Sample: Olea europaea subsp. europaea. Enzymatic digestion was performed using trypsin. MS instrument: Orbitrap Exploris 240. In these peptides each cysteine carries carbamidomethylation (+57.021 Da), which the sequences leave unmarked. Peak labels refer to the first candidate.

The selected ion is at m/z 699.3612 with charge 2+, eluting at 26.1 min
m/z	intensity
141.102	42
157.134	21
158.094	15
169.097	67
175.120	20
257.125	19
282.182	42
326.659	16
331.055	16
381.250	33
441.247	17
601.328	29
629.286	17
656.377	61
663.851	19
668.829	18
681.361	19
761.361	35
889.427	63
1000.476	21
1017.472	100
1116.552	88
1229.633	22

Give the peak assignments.
y1 at 175.120, y5 at 601.328, y6 at 761.361, y7 at 889.427, y8 at 1017.472, y9 at 1116.552, y10 at 1229.633, y11 2+ at 663.851, b2 at 169.097, b3 at 282.182, b4 at 381.250, y1-NH3 at 158.094, a2 at 141.102, internal-QQ at 257.125

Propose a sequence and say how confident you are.
#1 APIVQQCPSELR: firm, 99%

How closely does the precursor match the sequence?
Theoretical m/z = 699.3639, thus error = -3.9 ppm.

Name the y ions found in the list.
y1, y5, y6, y7, y8, y9, y10 and y11.

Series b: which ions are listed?
b2, b3 and b4.